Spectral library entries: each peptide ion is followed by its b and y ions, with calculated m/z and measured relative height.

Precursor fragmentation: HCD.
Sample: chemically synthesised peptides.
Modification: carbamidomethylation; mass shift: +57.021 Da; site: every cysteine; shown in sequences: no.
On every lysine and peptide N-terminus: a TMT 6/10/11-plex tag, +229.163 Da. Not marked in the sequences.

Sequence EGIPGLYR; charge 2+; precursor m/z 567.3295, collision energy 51
BEGIN PEAKS
moz 775.45 y 6 annotation y7
moz 683.39 y 23 annotation b5
moz 626.37 y 6 annotation b4
moz 605.34 y 15 annotation y5
moz 529.32 y 64 annotation b3
moz 508.29 y 3 annotation y4
moz 451.27 y 2 annotation y3
moz 416.23 y 100 annotation b2
moz 359.21 y 43 annotation b1
moz 338.18 y 8 annotation y2
moz 175.12 y 56 annotation y1
END PEAKS

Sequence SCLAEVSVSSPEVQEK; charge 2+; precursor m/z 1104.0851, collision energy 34
BEGIN PEAKS
moz 1617.85 y 13 annotation y13
moz 1574.79 y 10 annotation b13
moz 1546.82 y 15 annotation y12
moz 1475.72 y 10 annotation b12
moz 1417.77 y 30 annotation y11
moz 1318.71 y 53 annotation y10
moz 1249.63 y 17 annotation b10
moz 1162.60 y 22 annotation b9
moz 1132.60 y 57 annotation y8
moz 1075.57 y 31 annotation b8
moz 1045.57 y 29 annotation y7
moz 976.50 y 32 annotation b7
moz 958.54 y 64 annotation y6
moz 889.47 y 61 annotation b6
moz 861.49 y 9 annotation y5
moz 790.40 y 100 annotation b5
moz 732.45 y 19 annotation y4
moz 661.35 y 40 annotation b4
moz 633.38 y 49 annotation y3
moz 590.32 y 35 annotation b3
moz 505.32 y 22 annotation y2
moz 477.23 y 30 annotation b2
moz 376.28 y 55 annotation y1
moz 317.20 y 17 annotation b1
END PEAKS

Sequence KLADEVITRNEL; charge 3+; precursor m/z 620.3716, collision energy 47
BEGIN PEAKS
moz 1272.68 y 3 annotation y11
moz 1159.60 y 7 annotation y10
moz 1114.69 y 3 annotation b6
moz 1088.56 y 4 annotation y9
moz 1015.62 y 6 annotation b5
moz 973.53 y 17 annotation y8
moz 886.58 y 6 annotation b4
moz 844.49 y 10 annotation y7
moz 745.42 y 9 annotation y6
moz 664.91 y 2 annotation b8++
moz 632.34 y 11 annotation y5
moz 614.39 y 9 annotation b7++
moz 587.43 y 7 annotation b1
moz 557.85 y 45 annotation b6++
moz 531.29 y 5 annotation y4
moz 508.31 y 100 annotation b5++
moz 443.79 y 92 annotation b4++
moz 386.28 y 11 annotation b3++
moz 375.19 y 2 annotation y3
moz 350.76 y 13 annotation b2++
moz 294.22 y 24 annotation b1++
moz 132.10 y 5 annotation y1
END PEAKS

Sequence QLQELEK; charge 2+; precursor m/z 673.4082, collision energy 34
BEGIN PEAKS
moz 988.59 y 64 annotation y6
moz 970.54 y 33 annotation b6
moz 875.50 y 41 annotation y5
moz 841.50 y 23 annotation b5
moz 747.45 y 46 annotation y4
moz 728.41 y 53 annotation b4
moz 618.40 y 54 annotation y3
moz 599.37 y 42 annotation b3
moz 505.32 y 43 annotation y2
moz 471.31 y 58 annotation b2
moz 376.28 y 99 annotation y1
moz 358.23 y 100 annotation b1
END PEAKS

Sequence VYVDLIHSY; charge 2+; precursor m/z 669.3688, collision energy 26
BEGIN PEAKS
moz 1069.62 y 2 annotation b7
moz 1009.50 y 2 annotation y8
moz 932.57 y 93 annotation b6
moz 819.48 y 43 annotation b5
moz 706.40 y 32 annotation b4
moz 632.34 y 8 annotation y5
moz 591.37 y 3 annotation b3
moz 578.83 y 72 annotation b8++
moz 535.32 y 100 annotation b7++
moz 519.26 y 3 annotation y4
moz 492.30 y 2 annotation b2
moz 406.17 y 52 annotation y3
moz 329.24 y 4 annotation b1
moz 269.11 y 5 annotation y2
END PEAKS

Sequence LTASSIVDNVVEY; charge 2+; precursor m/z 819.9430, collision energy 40
BEGIN PEAKS
moz 1229.69 y 2 annotation b10
moz 1130.63 y 19 annotation b9
moz 1016.58 y 38 annotation b8
moz 901.56 y 18 annotation b7
moz 802.49 y 70 annotation b6
moz 689.40 y 100 annotation b5
moz 602.37 y 23 annotation b4
moz 515.34 y 18 annotation b3
moz 444.30 y 13 annotation b2
moz 410.19 y 1 annotation y3
moz 343.25 y 15 annotation b1
moz 182.08 y 17 annotation y1
END PEAKS

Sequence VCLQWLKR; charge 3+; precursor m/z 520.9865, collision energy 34
BEGIN PEAKS
moz 1029.58 y 4 annotation b6
moz 916.49 y 15 annotation b5
moz 831.54 y 8 annotation y4
moz 730.41 y 62 annotation b4
moz 693.92 y 100 annotation b7++
moz 645.46 y 4 annotation y3
moz 616.86 y 77 annotation y7++
moz 602.35 y 46 annotation b3
moz 536.85 y 12 annotation y6++
moz 532.38 y 4 annotation y2
moz 489.27 y 65 annotation b2
moz 480.30 y 8 annotation y5++
moz 416.27 y 15 annotation y4++
moz 329.24 y 27 annotation b1
moz 323.23 y 8 annotation y3++
moz 266.69 y 4 annotation y2++
moz 175.12 y 81 annotation y1
END PEAKS

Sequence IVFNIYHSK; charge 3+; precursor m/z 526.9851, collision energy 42
BEGIN PEAKS
moz 979.58 y 2 annotation b6
moz 816.52 y 13 annotation b5
moz 763.43 y 9 annotation y4
moz 703.43 y 77 annotation b4
moz 600.37 y 35 annotation y3
moz 589.39 y 43 annotation b3
moz 463.31 y 100 annotation y2
moz 442.32 y 59 annotation b2
moz 382.22 y 2 annotation y4++
moz 376.28 y 33 annotation y1
moz 343.25 y 41 annotation b1
moz 300.69 y 22 annotation y3++
END PEAKS

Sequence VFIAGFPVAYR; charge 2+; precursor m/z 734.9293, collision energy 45
BEGIN PEAKS
moz 880.47 y 7 annotation y8
moz 864.52 y 13 annotation b6
moz 809.43 y 5 annotation y7
moz 717.45 y 52 annotation b5
moz 660.43 y 24 annotation b4
moz 605.34 y 18 annotation y5
moz 589.39 y 33 annotation b3
moz 508.29 y 7 annotation y4
moz 476.31 y 66 annotation b2
moz 409.22 y 13 annotation y3
moz 338.18 y 17 annotation y2
moz 329.24 y 100 annotation b1
moz 175.12 y 97 annotation y1
END PEAKS